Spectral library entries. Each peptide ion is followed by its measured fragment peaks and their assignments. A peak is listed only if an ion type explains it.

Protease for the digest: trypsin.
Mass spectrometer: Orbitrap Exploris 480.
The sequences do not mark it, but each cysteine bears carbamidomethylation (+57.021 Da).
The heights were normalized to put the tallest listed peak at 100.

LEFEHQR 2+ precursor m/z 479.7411
120.081 42 F immonium
175.120 34 y1
215.139 54 a2
243.133 33 b2
440.231 48 y3
569.281 36 y4
716.342 100 y5
845.390 29 y6
Confidence: 99%